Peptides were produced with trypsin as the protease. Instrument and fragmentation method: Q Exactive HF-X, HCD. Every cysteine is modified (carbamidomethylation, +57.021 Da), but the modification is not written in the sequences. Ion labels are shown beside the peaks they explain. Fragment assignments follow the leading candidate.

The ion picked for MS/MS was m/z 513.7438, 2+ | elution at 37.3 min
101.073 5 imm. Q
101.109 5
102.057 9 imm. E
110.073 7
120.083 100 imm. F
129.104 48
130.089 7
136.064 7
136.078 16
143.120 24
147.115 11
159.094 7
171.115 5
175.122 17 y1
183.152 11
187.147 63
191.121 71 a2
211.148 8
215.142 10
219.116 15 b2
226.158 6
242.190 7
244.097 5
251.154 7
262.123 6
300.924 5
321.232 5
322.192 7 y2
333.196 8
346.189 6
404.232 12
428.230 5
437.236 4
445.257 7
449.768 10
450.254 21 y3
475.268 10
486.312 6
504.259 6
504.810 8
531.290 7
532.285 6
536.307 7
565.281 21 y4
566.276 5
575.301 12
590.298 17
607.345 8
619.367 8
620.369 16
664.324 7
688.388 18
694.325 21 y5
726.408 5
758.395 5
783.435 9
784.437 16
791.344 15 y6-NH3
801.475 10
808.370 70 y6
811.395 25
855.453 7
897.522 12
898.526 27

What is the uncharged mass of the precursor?
1025.473 Da, the result of (m/z minus 1.00728) times 2.

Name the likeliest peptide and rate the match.
1) AFNEDQFR (confidence 0.99)
Looks chimeric with: KPIIAGNWK (2+), giving y1 147.115, b2 226.158, y2 333.196, y5 575.301, y6 688.388, y7 801.475, y8 898.526